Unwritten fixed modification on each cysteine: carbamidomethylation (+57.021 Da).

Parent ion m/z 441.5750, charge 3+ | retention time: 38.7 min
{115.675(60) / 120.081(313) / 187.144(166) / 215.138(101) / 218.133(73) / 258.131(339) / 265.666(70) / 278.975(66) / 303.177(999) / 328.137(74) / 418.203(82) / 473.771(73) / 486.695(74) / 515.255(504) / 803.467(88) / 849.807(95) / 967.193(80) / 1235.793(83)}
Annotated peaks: y2 (303.18) | y4 (515.26) | y4^2+ (258.13) | immonium F (120.08) | a2 (187.14) | b2 (215.14) | y3 (418.20)
Call: TIFSFVIPDQR, 90%
Elemental formula: C62H95N15O17
Calculated monoisotopic mass: 1321.7030 Da
Precursor mass error: +0.1 ppm
Intensity explained: 75%
Order not shown by the fragments: T1-I2, F3-I7, Q10-R11

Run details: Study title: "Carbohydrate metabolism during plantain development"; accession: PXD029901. Sample species: Musa AAB Group. Fruit pulp proteomes of two plantain banana cultivars were followed from bunch emergence to maturity to study starch and sugar synthesis and breakdown. Five plants per cultivar were sampled repeatedly, one fruit per plant, at successive weeks after bunch emergence (6 to 12 weeks analysed by proteomics), combined with metabolite quantification and flux modelling. Recorded for this sample: material: fruit pulp; extract: phenol extraction, ammonium acetate precipitation, tryptic digest. The protein sample was treated with trypsin for digestion. Run on Q Exactive.